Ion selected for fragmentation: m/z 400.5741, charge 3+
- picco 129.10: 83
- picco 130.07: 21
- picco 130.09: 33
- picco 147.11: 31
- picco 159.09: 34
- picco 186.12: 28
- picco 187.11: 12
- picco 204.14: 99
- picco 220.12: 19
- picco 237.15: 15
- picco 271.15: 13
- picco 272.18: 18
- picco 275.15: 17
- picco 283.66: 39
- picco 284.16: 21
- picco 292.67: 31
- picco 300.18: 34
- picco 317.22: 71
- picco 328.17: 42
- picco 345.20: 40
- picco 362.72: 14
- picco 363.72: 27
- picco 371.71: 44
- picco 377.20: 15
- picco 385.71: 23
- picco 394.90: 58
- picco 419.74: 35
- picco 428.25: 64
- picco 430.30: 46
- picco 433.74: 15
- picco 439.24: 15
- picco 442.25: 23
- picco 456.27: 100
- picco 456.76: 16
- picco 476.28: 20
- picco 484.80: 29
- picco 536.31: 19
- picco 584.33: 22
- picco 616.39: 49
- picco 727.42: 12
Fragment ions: 129.10 y1-H2O, 130.09 y1-NH3, 147.11 y1, 159.09 imm. W, 186.12 y2-H2O, 187.11 y2-NH3, 204.14 y2, 220.12 b4-NH3^2, 271.15 b2, 283.66 b5-H2O^2, 284.16 b5-NH3^2, 292.67 b5^2, 317.22 y3, 328.17 b3, 377.20 b6-NH3^2, 385.71 b6^2, 394.90 precursor-NH3^3, 430.30 y4, 433.74 b7-NH3^2, 439.24 b4-NH3, 442.25 b7^2, 456.27 b4, 584.33 b5, 616.39 y5, 727.42 y6-NH3
Peptide: RNGKQWLLGK, probability 0.99
Elemental formula: C54H90N18O13; Precursor error: +5.8 ppm; Share of listed intensity explained: 69%; Bond coverage: 8 of 9; Measured neutral mass: 1198.700 Da; Order not shown by the fragments: R1-N2

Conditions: Taxon: Homo sapiens. The protein sample was treated with trypsin for digestion. Fragmentation = HCD.